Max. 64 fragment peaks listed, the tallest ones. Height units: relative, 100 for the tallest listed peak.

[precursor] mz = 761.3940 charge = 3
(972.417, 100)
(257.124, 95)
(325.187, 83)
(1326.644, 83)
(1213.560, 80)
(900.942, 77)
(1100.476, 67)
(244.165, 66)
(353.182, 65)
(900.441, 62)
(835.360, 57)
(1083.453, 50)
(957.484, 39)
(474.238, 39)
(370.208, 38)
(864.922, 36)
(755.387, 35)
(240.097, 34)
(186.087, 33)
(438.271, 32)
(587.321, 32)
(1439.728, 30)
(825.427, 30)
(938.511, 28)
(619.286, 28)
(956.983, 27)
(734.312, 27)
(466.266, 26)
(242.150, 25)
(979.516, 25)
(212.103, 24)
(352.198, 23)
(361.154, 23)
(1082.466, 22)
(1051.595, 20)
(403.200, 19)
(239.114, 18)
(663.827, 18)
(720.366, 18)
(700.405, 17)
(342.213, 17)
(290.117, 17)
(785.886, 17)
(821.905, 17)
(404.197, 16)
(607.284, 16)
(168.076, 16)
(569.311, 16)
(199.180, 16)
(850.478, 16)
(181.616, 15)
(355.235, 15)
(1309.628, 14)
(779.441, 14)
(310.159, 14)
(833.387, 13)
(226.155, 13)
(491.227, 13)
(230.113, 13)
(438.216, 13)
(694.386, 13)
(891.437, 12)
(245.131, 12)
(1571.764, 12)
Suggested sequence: QGALIASAMILIQHTDQSC[+57.0215]PK, 99%
Modifications: carbamidomethylation on C19; Calculated mass: 2281.1559 Da; Matched intensity: 81%; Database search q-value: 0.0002; Source protein: 26S proteasome non-ATPase regulatory subunit 1 (Rpn2, Q9V3P6); Location: 701-721; Taxon: Drosophila melanogaster; Precursor neutral mass: 2281.160 Da; Residues the ladder does not order: Q1-G2, S7-A8, P20-K21
Explained peaks:
(972.417, 100) (y8)
(257.124, 95) (b3)
(325.187, 83) (?)
(1326.644, 83) (y11)
(1213.560, 80) (y10)
(900.942, 77) (y16++ isotope)
(1100.476, 67) (y9)
(244.165, 66) (y2)
(353.182, 65) (b4-NH3)
(900.441, 62) (y16++)
(835.360, 57) (y7)
(1083.453, 50) (y9-NH3)
(957.484, 39) (y17++ isotope)
(474.238, 39) (?)
(370.208, 38) (b4)
(864.922, 36) (y15++)
(755.387, 35) (parent-H2O+++)
(240.097, 34) (b3-NH3)
(186.087, 33) (b2)
(438.271, 32) (?)
(587.321, 32) (?)
(1439.728, 30) (y12)
(825.427, 30) (b9-H2O)
(938.511, 28) (b10-H2O)
(619.286, 28) (y5)
(956.983, 27) (y17++)
(734.312, 27) (y6)
(466.266, 26) (b5-NH3)
(242.150, 25) (int(IQ))
(979.516, 25) (?)
(212.103, 24) (int(ASA-H2O))
(352.198, 23) (b4-H2O)
(361.154, 23) (int(ASAM))
(1082.466, 22) (y9-H2O)
(1051.595, 20) (b11-H2O)
(403.200, 19) (int(SAMI))
(239.114, 18) (b3-H2O)
(663.827, 18) (y11++)
(720.366, 18) (y12++)
(700.405, 17) (?)
(342.213, 17) (a4)
(290.117, 17) (int(SAM))
(785.886, 17) (y13++)
(821.905, 17) (?)
(404.197, 16) (y3)
(607.284, 16) (y10++)
(168.076, 16) (b2-H2O)
(569.311, 16) (?)
(199.180, 16) (?)
(850.478, 16) (?)
(181.616, 15) (?)
(355.235, 15) (int(LIQ))
(1309.628, 14) (y11-NH3)
(779.441, 14) (?)
(310.159, 14) (?)
(833.387, 13) (?)
(226.155, 13) (y2-H2O)
(491.227, 13) (y4)
(230.113, 13) (int(ASA))
(438.216, 13) (?)
(694.386, 13) (b8-H2O)
(891.437, 12) (y16-H2O++)
(245.131, 12) (int(MI))
(1571.764, 12) (?)

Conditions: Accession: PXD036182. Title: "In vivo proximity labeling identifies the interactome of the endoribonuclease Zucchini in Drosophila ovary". Sample organism: Drosophila melanogaster. Sample conditions: material: ovary; extract: streptavidin-enriched biotinylated peptides. The peptides result from digestion with trypsin. The instrument was Orbitrap Eclipse, and the fragmentation method was HCD.